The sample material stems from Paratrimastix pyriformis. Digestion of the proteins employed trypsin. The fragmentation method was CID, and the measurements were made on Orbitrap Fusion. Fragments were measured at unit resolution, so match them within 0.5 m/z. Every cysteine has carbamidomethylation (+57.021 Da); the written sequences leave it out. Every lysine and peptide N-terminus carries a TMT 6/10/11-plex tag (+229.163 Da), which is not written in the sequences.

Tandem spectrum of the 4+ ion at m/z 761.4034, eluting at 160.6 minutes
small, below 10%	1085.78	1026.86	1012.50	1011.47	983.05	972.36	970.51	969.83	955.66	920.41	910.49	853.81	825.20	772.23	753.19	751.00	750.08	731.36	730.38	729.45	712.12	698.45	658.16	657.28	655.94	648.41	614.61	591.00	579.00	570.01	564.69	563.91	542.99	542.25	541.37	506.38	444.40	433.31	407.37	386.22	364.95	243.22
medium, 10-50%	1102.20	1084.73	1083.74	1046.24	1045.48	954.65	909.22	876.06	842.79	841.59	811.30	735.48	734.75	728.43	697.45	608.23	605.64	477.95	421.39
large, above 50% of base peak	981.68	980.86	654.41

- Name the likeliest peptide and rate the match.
  LAQEGIIEPLECFVSNELEEHK (0.99)

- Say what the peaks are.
  421.39 is b6++, 477.95 is b7++, 608.23 is y8++, 654.41 is y14+++ or b4-NH3, 697.45 is y15+++, 712.12 is b11++, 728.43 is b5, 729.45 is b5 13C, 811.30 is y11++, 841.59 is b6, 842.79 is b6 13C, 954.65 is b7, 955.66 is b7 13C, 980.86 is y14++, 1045.48 is y15++, 1083.74 is b8, 1084.73 is b8 13C

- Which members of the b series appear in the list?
  b5, b6, b7, b8 and b11.

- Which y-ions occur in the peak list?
  y8, y11, y14 and y15.

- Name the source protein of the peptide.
  Class I SAM-dependent methyltransferase (PAPYR_8574, A0ABQ8UD19), residues 260 to 281.

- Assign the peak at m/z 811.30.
  The peak at m/z 811.30 belongs to y11++, i.e. the last 11 residues (CFVSNELEEHK), charge 2+.